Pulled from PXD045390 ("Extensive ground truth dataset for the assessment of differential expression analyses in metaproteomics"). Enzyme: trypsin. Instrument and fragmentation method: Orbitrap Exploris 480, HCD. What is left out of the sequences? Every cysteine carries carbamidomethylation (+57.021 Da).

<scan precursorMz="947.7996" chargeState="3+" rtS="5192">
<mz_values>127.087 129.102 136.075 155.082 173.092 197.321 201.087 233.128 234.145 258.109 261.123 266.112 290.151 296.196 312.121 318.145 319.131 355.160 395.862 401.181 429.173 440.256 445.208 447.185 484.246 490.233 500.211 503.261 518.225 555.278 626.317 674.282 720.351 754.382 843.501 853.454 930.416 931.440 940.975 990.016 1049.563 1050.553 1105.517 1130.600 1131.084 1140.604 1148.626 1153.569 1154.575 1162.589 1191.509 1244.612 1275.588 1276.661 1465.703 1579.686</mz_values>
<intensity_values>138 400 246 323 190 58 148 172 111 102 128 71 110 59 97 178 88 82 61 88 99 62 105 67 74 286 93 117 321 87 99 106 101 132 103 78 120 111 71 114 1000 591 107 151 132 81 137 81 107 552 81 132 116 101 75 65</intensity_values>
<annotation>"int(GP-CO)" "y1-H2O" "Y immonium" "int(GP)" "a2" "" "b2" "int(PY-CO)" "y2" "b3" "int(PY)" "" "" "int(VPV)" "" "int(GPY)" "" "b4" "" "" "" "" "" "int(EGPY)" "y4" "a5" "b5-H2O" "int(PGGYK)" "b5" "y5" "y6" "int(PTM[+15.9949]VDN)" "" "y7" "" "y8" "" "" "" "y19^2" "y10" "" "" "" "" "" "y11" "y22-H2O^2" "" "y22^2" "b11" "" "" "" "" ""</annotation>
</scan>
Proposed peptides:
  AEGPYPTM[+15.9949]VDNPGGYKVPVVQAASYSK [99%]
Modifications: oxidation on M8
Calculated mass: 2840.3691 Da
Error: +2.8 ppm
Intensity explained: 66%
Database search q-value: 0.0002
Neutral mass: 2840.377 Da
Order not shown by the fragments: A1-E2, P6-M8, V9-N11, P12-K16, P18-V19, S24-Y25, S26-K27